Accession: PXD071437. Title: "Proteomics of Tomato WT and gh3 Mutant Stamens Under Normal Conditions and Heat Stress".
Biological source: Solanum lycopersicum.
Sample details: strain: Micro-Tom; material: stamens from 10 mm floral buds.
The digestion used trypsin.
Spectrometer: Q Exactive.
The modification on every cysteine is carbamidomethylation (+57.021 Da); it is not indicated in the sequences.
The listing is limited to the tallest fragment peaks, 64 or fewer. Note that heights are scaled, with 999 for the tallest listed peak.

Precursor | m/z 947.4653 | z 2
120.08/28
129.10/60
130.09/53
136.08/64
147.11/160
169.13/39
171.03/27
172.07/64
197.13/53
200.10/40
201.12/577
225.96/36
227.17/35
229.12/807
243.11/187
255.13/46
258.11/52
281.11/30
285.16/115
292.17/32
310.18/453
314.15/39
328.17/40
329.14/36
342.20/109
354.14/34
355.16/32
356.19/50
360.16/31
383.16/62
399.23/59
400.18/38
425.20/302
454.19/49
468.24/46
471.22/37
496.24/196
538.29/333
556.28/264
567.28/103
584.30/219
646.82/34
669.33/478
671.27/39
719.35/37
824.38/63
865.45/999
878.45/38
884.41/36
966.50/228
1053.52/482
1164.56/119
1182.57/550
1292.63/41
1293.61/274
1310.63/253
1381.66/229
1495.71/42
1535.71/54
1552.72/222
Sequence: DLIGNAQESTPVMLDYK
Conf.: confident, 99%
Molecular formula: C82H132N20O29S; Backbone bonds with an ion: 14 of 16; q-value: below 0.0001; Source protein: Phosphoserine aminotransferase (A0A3Q7F688); Position in protein: 180-196
Annotation:
y1 147.11
y2 310.18
y3 425.20
y4 538.29
y5 669.33
y7 865.45
y8 966.50
y9 1053.52
y10 1182.57
y11 1310.63
y12 1381.66
y13 1495.71
y14 1552.72
b2 229.12
b3 342.20
b4 399.23
b6 584.30
y1-H2O 129.10
y1-NH3 130.09
y2-H2O 292.17
y10-H2O 1164.56
y11-H2O 1292.63
y11-NH3 1293.61
y11-H2O++ 646.82
y14-NH3 1535.71
b5-NH3 496.24
b6-NH3 567.28
b8-NH3 824.38
a2 201.12
int. PV-CO 169.13
int. GN 172.07
int. PV 197.13
int. AQ 200.10
int. LI 227.17
int. GNA 243.11
int. QE 258.11
int. IGN 285.16
int. NAQ 314.15
int. PVM 328.17
int. AQE 329.14
int. IGNA 356.19
int. MLD 360.16
int. PVMLD 556.28
immonium Y 136.08